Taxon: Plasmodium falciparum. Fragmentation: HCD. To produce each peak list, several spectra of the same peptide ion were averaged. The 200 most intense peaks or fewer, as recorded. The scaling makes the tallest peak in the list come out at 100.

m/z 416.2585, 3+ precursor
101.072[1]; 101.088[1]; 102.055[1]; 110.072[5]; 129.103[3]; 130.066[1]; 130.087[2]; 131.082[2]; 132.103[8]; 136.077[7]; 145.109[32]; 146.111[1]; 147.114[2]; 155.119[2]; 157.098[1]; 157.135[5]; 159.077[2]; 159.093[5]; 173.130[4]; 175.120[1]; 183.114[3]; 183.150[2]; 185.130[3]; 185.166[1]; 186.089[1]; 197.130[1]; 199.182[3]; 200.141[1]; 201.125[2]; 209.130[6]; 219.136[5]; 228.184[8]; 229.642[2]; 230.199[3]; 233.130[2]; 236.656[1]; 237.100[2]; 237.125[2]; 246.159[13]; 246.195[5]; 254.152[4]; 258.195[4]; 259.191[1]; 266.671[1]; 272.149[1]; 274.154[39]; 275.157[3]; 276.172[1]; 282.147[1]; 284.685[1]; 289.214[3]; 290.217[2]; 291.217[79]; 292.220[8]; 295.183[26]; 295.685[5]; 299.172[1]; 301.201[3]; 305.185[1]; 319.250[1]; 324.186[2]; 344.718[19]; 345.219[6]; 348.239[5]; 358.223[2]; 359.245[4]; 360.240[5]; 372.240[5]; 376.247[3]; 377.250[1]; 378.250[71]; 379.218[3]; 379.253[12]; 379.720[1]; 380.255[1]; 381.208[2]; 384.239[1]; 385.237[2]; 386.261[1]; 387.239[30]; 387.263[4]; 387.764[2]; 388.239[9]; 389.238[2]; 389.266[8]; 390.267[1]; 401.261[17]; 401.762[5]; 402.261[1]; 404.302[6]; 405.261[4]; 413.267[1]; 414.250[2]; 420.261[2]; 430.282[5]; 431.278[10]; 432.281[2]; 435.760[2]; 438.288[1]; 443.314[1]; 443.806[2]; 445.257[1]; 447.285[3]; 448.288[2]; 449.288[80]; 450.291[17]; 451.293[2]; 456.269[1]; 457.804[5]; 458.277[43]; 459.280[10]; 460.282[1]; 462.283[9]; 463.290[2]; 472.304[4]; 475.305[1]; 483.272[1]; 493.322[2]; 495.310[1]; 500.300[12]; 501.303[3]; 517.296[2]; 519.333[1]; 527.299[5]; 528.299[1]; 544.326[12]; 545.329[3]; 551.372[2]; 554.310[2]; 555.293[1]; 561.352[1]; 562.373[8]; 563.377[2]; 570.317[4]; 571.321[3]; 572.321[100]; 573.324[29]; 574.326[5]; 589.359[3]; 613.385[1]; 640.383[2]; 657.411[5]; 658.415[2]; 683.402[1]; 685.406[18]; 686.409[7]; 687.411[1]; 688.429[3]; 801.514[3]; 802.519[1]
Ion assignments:
y_1 291.217
y_2 378.250
y_3 449.288
y_4 562.373
b_1 274.154
b_2 387.239
b_3 458.277
b_4 572.321
b_5 685.406
y_2-H2O 360.240
y_3-H2O 431.278
b_4-H2O 554.310
b_4-NH3 555.293
a_1 246.159
a_2 359.245
a_3 430.282
a_4 544.326
a_5 657.411
AS-CO internal 131.082
LA-CO internal 157.135
AS internal 159.077
LA internal 185.130
AN internal 186.089
LAN internal 299.172
immonium E 102.055
tag ion 145.109
tag ion M+1 146.111
b_1 M+1 275.157
y_1 M+1 292.220
y_2 M+1 379.253
y_2 M+2 380.255
b_2 M+1 388.239
b_2 M+2 389.238
y_3-H2O M+1 432.281
y_3 M+1 450.291
y_3 M+2 451.293
b_3 M+1 459.280
b_3 M+2 460.282
a_4 M+1 545.329
y_4 M+1 563.377
b_4 M+1 573.324
b_4 M+2 574.326
a_5 M+1 658.415
b_5 M+1 686.409
b_5 M+2 687.411
Peptide call: [iTRAQ4plex]-ELANLLASK[iTRAQ4plex] (prob. 99%)
Molecular formula: C50[13C]6H99N13[15N]2O16 | Share of listed intensity explained: 67% | Bonds covered: 8 of 8 | Order not fixed by the main ion series: none